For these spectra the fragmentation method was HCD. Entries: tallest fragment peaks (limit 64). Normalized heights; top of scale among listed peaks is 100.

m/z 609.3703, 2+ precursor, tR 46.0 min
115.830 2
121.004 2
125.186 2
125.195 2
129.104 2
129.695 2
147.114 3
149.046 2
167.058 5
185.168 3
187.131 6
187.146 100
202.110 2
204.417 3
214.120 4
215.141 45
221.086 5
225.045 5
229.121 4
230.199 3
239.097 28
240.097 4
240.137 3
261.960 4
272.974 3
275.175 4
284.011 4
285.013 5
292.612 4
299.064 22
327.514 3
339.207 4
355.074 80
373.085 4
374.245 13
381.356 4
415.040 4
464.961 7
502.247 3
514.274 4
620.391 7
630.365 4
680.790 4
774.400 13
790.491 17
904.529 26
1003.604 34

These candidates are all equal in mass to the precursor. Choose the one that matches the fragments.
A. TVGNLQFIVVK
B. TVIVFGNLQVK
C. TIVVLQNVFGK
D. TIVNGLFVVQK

Choice D, TIVNGLFVVQK. Per candidate, the matched b and y ions number 1 for A, 3 for B, 4 for C and 7 for D.

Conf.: secure, 99%
Fragment annotation: 187.146 a2; 215.141 b2; 1003.604 y9; 904.529 y8; 790.491 y7; 374.245 y3; 214.120 VN internal; 275.175 y2; 147.114 y1; 129.104 y1-H2O